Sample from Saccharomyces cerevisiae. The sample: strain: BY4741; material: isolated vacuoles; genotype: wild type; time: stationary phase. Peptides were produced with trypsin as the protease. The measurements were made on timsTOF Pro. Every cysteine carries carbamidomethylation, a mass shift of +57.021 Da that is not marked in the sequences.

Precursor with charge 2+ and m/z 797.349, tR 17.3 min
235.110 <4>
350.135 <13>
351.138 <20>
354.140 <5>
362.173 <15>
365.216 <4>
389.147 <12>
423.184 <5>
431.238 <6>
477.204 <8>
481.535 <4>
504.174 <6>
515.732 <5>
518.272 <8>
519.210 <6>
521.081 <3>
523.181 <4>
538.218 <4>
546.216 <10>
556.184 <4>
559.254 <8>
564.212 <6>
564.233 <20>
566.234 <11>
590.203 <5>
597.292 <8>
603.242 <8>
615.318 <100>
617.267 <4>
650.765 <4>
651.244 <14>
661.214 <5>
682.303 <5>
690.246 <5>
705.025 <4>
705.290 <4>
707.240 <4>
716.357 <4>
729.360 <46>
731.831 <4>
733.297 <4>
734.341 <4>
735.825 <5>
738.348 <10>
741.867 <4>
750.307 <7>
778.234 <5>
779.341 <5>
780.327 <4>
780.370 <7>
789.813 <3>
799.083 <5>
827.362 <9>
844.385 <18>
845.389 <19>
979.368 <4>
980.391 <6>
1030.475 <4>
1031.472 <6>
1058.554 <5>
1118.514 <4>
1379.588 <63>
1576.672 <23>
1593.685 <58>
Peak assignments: 431.238: y4+, 518.272: y5+ +S, 615.318: y6+ +P, 729.360: y7+ +N, 844.385: y8+ +D, 1030.475: y9+ +W, 515.732: y9++, 559.254: y10++ +S, 1379.588: y12+ +FD, 362.173: b3+ +DVF, 477.204: b4+ +D, 564.233: b5+ +S, 750.307: b6+ +W, 979.368: b8+ +DN, 827.362: y8-NH3+, 546.216: b5-H2O+, 1593.685: parent+, 350.135: FDS internal, 389.147: DSW internal, 504.174: DSWD internal, 845.389: y8+ 13C
Likeliest peptide: DVFDSWDNPSANAR
Estimated probability: 99%
Chemical formula: C68H96N20O25
Theoretical neutral mass: 1592.6855 Da
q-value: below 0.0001